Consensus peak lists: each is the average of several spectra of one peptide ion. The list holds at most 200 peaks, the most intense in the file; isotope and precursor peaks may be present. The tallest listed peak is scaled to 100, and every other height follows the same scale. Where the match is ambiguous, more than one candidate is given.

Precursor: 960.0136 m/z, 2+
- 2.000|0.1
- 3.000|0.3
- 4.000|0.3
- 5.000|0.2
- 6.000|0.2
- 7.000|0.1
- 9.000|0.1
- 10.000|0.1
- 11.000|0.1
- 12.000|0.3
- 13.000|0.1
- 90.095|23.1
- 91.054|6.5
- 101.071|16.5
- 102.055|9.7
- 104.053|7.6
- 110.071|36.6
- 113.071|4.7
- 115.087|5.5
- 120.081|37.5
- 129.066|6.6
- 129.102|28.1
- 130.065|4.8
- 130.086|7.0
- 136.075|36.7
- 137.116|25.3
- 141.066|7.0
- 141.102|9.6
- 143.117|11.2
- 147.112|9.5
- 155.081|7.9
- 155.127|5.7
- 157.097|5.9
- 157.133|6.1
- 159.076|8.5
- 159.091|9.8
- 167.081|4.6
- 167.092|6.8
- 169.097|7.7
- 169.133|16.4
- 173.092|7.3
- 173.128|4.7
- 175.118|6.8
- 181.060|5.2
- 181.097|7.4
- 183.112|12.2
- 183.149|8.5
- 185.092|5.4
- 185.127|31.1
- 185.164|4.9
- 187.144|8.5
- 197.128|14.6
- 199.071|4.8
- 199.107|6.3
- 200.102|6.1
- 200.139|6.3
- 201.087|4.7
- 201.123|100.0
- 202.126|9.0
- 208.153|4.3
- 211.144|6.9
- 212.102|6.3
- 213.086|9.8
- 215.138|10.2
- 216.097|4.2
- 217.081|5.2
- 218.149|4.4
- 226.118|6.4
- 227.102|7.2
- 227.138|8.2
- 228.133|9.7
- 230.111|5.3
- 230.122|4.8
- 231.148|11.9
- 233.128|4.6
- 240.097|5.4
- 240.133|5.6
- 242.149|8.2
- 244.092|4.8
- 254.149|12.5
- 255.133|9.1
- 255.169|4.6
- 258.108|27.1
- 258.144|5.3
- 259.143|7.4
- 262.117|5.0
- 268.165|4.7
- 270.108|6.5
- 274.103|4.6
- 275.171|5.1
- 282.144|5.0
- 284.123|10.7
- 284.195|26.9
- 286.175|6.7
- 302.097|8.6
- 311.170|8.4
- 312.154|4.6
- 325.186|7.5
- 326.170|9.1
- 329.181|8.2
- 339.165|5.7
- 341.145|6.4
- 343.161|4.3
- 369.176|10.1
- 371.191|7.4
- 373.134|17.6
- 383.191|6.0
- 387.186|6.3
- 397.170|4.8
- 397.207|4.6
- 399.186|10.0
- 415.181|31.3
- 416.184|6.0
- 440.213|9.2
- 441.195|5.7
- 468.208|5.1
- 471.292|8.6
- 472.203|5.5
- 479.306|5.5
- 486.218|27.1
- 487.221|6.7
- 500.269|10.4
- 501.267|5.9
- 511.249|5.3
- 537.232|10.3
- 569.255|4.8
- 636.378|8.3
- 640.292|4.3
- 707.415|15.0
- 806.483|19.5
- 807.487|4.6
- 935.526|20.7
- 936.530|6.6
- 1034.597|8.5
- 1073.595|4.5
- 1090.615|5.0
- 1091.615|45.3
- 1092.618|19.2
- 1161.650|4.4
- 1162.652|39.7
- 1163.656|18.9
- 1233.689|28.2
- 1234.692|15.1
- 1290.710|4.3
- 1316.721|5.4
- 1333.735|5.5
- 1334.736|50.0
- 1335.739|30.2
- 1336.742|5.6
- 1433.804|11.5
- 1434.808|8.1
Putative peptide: DIADAVTAAGVEVAK(+8.01)SEVR(+10.01) [confident, 99%]
Chemical formula: C68[13C]12H137N17[15N]6O30
Calculated mass: 1918.0126 Da
Backbone bonds with an ion: 14 of 18
Protein match: Large ribosomal subunit protein bL9 (rplI, P0A7R1)
Protein positions: 98-116
Ion assignments: immonium E at 102.055 | y1 at 185.127 | AAG internal at 200.102 | a2 at 201.123 | a2 isotope at 202.126 | AGV internal at 228.133 | ADA internal at 258.108 | b3-H2O at 282.144 | y2 at 284.195 | IADA internal at 371.191 | a4 at 387.186 | b4-H2O at 397.170 | b4 at 415.181 | b4 isotope at 416.184 | b5-H2O at 468.208 | b5 at 486.218 | b5 isotope at 487.221 | y4 at 500.269 | y4 isotope at 501.267 | y5 at 636.378 | y6 at 707.415 | y7 at 806.483 | y7 isotope at 807.487 | y8 at 935.526 | y8 isotope at 936.530 | y9 at 1034.597 | y10-H2O at 1073.595 | y10 at 1091.615 | y10 isotope at 1092.618 | y11 at 1162.652 | y11 isotope at 1163.656 | y12 at 1233.689 | y12 isotope at 1234.692 | y13-H2O at 1316.721 | y13 at 1334.736 | y13 isotope at 1335.739 | y13 2nd isotope at 1336.742 | y14 at 1433.804 | y14 isotope at 1434.808

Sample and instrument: The sample was obtained from Escherichia coli. Fragmented by HCD.